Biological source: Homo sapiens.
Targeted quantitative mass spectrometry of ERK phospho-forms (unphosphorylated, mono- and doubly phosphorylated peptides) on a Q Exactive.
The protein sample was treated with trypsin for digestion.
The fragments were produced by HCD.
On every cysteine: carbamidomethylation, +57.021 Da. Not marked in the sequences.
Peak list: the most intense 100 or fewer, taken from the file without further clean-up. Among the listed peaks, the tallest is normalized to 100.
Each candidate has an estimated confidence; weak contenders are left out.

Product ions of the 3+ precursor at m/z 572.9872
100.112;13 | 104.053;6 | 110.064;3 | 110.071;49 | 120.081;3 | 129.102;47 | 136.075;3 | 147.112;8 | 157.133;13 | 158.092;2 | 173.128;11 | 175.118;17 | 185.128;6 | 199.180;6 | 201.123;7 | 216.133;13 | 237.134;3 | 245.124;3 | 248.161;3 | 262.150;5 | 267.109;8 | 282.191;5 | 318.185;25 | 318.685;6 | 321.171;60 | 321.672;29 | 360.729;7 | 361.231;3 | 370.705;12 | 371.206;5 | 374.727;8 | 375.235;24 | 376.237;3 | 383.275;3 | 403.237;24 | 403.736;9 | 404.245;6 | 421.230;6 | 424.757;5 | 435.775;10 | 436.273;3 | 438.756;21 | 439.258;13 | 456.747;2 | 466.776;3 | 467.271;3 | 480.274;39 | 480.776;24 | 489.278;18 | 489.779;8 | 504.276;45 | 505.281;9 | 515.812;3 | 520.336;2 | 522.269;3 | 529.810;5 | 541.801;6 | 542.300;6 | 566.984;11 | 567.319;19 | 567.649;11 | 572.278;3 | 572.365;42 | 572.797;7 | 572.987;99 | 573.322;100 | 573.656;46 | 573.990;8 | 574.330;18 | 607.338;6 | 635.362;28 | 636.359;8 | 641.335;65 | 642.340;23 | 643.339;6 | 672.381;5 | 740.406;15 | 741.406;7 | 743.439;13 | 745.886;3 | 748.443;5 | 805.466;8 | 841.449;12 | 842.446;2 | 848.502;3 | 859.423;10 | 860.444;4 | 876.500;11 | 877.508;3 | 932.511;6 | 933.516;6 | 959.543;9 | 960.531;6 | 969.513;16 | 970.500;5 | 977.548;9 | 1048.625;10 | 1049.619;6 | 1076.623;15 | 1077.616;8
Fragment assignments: 573.322: p+++ isotope; 572.987: p+++; 641.335: y5; 321.171: y5++; 110.071: imm(H); 573.656: p+++ 2nd isotope; 504.276: y4; 480.274: b9-H2O++; 321.672: y5++ isotope; 635.362: b5; 318.185: b5++; 480.776: b9-H2O++ isotope; 403.237: b7++; 375.235: y3; 642.340: y5 isotope; 438.756: b8++; 567.319: p-NH3+++; 489.278: b9++; 175.118: y1; 969.513: y9; 740.406: y6; 1076.623: b10; 439.258: b8++ isotope; 370.705: y6++; 841.449: y7; 173.128: TV-CO internal; 566.984: p-H2O+++; 876.500: b8; 567.649: p-NH3+++ isotope; 1048.625: a10; 403.736: b7++ isotope; 505.281: y4 isotope; 959.543: b9-H2O; 977.548: b9; 573.990: p+++ 3rd isotope; 805.466: b7; 636.359: b5 isotope; 267.109: HE internal; 374.727: b6++; 489.779: b9++ isotope; 201.123: TV internal; 741.406: y6 isotope; 960.531: b9-NH3; 607.338: b11++; 541.801: y10++; 199.180: a2; 421.230: y7++; 318.685: b5++ isotope; 643.339: y5 2nd isotope; 542.300: y10++ isotope; 262.150: y2; 748.443: b6; 371.206: y6++ isotope; 529.810: b10-H2O++; 383.275: b3; 245.124: y2-NH3; 376.237: y3 isotope; 877.508: b8 isotope; 237.134: VH internal; 848.502: a8; 745.886: y13++; 158.092: y1-NH3; 842.446: y7 isotope; 456.747: y8++; 520.336: b4
Proposed peptides:
* ILRHDIGATVHELSR: 99%
PTMs: none; Chemical formula: C74H125N25O22; Calculated monoisotopic mass: 1715.9431 Da; Precursor error: -1.9 ppm; Cleavages seen: 13 of 14; Protein match: Phenylalanine-4-hydroxylase (PAH, P00439); Species: Homo sapiens; Precursor neutral mass: 1715.940 Da